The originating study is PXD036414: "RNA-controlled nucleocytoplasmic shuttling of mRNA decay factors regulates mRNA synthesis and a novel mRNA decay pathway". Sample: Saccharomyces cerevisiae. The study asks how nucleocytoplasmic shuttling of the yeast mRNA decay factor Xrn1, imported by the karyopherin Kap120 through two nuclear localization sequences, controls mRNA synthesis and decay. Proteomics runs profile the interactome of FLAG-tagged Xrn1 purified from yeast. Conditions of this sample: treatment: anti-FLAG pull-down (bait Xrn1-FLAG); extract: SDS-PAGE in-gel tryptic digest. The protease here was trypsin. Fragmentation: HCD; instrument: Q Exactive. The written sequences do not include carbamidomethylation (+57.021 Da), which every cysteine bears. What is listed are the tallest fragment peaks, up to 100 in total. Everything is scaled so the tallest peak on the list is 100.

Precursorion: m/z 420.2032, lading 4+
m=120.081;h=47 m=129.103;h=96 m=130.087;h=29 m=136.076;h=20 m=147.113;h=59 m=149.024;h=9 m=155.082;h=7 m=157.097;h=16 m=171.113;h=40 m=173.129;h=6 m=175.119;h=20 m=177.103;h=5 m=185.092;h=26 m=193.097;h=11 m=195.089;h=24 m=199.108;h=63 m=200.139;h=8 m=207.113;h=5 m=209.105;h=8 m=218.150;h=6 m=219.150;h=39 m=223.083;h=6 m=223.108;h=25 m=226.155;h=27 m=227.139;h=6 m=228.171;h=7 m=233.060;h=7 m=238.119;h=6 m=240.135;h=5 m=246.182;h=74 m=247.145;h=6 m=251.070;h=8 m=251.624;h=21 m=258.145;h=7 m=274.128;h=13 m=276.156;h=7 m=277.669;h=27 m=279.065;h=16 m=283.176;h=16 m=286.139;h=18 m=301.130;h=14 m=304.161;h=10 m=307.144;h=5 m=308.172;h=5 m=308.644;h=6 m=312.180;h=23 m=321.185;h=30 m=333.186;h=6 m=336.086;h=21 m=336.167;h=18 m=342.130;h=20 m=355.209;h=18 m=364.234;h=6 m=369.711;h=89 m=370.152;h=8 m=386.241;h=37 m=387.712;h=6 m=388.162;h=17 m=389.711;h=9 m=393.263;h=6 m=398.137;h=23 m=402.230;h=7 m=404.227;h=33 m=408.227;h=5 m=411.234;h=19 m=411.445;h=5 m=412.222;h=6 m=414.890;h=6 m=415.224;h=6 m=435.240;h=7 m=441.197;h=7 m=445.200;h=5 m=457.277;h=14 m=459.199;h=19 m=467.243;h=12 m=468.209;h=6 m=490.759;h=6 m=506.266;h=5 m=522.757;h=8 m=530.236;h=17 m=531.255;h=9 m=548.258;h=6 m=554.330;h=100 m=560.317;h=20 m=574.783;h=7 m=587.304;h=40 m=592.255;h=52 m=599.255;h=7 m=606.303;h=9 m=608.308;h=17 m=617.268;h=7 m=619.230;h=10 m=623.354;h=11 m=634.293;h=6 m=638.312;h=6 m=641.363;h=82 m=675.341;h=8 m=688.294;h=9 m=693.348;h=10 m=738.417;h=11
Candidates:
* SYHAASQM[+15.9949]AKPEDVK | 99%
Modified residues: oxidation on M8 | Mass error: +0.5 ppm | Intensity explained: 25% | Bond coverage: 8 of 14 | Protein match: T-complex protein 1 subunit alpha (TCP1, P12612) | Location: 479-493 | Protein's organism: Saccharomyces cerevisiae
What each peak is: y1-H2O+ (129.103); y1-NH3+ (130.087); imm Y (136.076); y1+ (147.113); a2+ (223.108); y2-H2O+ (228.171); y2+ (246.182); b3-H2O+ (370.152); b3+ (388.162); y8-CH4SO++ (435.240); b4+ (459.199); y8++ (467.243); y9-NH3++ (522.757); b5+ (530.236); y10++ (574.783); y5+ (587.304); b6-H2O+ (599.255); b6+ (617.268)
Likely also present: TPSPAPAAK, charge 2, m/z 420.23; its peaks: b2+ (199.108); y2+ (218.150); b3+ (286.139); y4+ (386.241); y5+ (457.277); y6+ (554.330); y7+ (641.363); y8+ (738.417)